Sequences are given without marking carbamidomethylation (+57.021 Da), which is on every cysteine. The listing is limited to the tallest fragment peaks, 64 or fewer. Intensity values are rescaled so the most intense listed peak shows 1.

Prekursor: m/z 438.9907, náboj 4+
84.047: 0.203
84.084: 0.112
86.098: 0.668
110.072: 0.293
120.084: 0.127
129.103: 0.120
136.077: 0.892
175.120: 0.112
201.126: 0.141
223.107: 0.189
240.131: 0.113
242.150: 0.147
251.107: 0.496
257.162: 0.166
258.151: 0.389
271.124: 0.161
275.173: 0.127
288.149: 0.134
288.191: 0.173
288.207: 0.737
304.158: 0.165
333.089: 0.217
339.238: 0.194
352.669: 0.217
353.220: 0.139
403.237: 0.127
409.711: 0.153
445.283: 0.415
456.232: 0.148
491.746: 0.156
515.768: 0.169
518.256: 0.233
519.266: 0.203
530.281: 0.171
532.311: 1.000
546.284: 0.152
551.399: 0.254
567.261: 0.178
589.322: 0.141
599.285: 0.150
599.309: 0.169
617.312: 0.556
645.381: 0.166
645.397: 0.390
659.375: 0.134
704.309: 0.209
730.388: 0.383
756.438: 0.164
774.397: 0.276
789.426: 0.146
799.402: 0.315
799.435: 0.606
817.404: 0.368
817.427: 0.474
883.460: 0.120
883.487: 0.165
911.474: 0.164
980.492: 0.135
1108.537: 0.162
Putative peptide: MRLESLSYQLSGLQK - firm, 99%
Molecular formula: C76H129N21O24S | Share of listed intensity explained: 40% | Cleavages seen: 10 of 14 | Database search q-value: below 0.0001 | Precursor neutral mass: 1751.934 Da
Labelled peaks:
86.098	immonium L/I
129.103	y(1)-H2O
136.077	immonium Y
201.126	int SL
242.150	int QL
257.162	y(2)-H2O
271.124	b(2)-NH3
275.173	y(2)
288.149	b(2)
445.283	y(4)
530.281	b(4)
532.311	y(5)
617.312	b(5)
645.397	y(6)
730.388	b(6)
817.427	b(7)
980.492	b(8)

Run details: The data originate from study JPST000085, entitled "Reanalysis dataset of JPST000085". The sample derives from Homo sapiens. The sample: strain: 585A1 induced pluripotent stem cell line; material: cells. Digestion was done with trypsin. These spectra were measured on TripleTOF 5600.